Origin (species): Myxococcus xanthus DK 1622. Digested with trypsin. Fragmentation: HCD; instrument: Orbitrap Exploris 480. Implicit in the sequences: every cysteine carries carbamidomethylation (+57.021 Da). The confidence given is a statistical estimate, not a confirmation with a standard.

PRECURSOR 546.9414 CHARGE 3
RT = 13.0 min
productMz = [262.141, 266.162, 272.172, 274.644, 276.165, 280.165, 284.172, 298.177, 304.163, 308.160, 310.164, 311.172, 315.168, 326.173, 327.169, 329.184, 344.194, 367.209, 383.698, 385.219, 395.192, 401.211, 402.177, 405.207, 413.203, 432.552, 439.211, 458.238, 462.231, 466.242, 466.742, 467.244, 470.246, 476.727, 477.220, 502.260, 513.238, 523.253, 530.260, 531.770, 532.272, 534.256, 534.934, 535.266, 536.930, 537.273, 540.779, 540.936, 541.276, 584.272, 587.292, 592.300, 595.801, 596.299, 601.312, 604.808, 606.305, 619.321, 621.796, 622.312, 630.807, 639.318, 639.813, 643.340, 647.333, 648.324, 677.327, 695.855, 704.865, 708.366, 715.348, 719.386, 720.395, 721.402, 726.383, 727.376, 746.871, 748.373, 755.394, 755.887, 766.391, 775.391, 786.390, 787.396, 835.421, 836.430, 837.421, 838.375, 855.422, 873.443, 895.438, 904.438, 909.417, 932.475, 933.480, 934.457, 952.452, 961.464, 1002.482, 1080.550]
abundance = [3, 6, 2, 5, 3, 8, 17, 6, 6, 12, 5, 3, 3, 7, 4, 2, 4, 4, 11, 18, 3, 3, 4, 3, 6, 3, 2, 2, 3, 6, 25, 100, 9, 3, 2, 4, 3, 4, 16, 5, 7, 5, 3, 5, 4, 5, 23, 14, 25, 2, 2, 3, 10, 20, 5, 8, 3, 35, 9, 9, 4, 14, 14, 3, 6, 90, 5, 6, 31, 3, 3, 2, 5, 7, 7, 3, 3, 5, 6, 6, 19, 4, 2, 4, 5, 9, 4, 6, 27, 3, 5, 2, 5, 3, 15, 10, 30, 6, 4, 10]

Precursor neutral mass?
1637.802 Da = 3 × (m/z − 1.00728).

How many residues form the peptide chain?
14 residues in total.

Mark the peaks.
284.172,y(2) +HK
385.219,y(3) +T
274.644,y(4)^2 +Y
619.321,y(5) +A
310.164,y(5)^2
766.391,y(6) +F
383.698,y(6)^2
895.438,y(7) +E
952.452,y(8) +G
476.727,y(8)^2
1080.550,y(9) +K
540.779,y(9)^2
604.808,y(10)^2 +Q
648.324,y(11)^2 +S
432.552,y(11)^3
704.865,y(12)^2 +I
470.246,y(12)^3
755.394,y(13)^2 +T
344.194,b(6)^2
873.443,b(8) +GE
266.162,y(2)-H2O
367.209,y(3)-H2O
601.312,y(5)-H2O
748.373,y(6)-H2O
439.211,y(7)-H2O^2
934.457,y(8)-H2O
531.770,y(9)-H2O^2
532.272,y(9)-NH3^2
595.801,y(10)-H2O^2
596.299,y(10)-NH3^2
639.318,y(11)-H2O^2
639.813,y(11)-NH3^2
695.855,y(12)-H2O^2
326.173,b(3)-H2O
413.203,b(4)-H2O
726.383,b(7)-H2O
855.422,b(8)-H2O
1002.482,b(9)-H2O
537.273,b(10)-H2O^2
540.936,prec-H2O^3
541.276,prec-NH3^3
311.172,int(ISQ-H2O)
315.168,int(KGE)
329.184,int(ISQ)
402.177,int(YTH)

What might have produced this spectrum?
ETISQKGEFAYTHK
Estimated confidence: 99%
Competing matches: none found